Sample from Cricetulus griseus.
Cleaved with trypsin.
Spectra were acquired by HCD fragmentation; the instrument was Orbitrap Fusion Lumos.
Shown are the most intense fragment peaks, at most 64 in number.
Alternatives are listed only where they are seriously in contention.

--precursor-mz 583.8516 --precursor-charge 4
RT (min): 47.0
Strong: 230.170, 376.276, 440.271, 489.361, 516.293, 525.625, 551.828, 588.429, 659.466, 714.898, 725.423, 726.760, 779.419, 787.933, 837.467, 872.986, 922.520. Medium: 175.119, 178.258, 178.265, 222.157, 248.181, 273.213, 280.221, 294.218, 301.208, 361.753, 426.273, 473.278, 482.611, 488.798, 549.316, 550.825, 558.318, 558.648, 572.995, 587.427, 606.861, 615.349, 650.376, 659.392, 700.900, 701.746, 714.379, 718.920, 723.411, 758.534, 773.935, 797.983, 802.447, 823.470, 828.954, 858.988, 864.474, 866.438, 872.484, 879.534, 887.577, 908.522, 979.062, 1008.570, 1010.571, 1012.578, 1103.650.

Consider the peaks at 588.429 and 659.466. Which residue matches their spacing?
Taking the difference yields 71.037, in agreement with alanine (A), residue mass 71.037.

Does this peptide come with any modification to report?
Yes, list a TMT 6/10/11-plex tag on the N-terminus, a TMT 6/10/11-plex tag on K1 and a TMT 6/10/11-plex tag on K14.

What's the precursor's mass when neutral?
In daltons, 2331.377, from (m/z − 1.00728) × 4.

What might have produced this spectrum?
[TMT6plex]-K[TMT6plex]YEPPRSEEVAVLK[TMT6plex] 99%

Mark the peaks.
ion	m/z
y2	489.361
y1	376.276
b11^2	872.986
intact tag	230.170
b9^3	525.625
b9^2	787.933
b9-NH3^2	779.419
b3^2	440.271
y4	659.466
y3	588.429
b10^2	837.467
b12^2	922.520
b8-NH3^2	714.898
b3	879.534
b10^3	558.648
b7-NH3^2	650.376
y5	758.534
b6-NH3^2	606.861
b12^3	615.349
b8^2	723.411
b4^2	488.798
b10-NH3^2	828.954
b8^3	482.611
y11-NH3^2	718.920
b1^2	294.218
b11-NH3^2	864.474
b1	587.427
b13^2	979.062
y8	1103.650
y6	887.577

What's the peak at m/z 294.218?
Ion: b1^2. m/z: 294.218. Corresponds to the first residue (K), charge 2+.

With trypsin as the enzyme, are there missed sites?
2, C-terminal to K1 and R6.

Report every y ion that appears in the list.
y1, y2, y3, y4, y5, y6 and y8.

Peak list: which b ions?
b1, b3, b4, b8, b9, b10, b11, b12 and b13.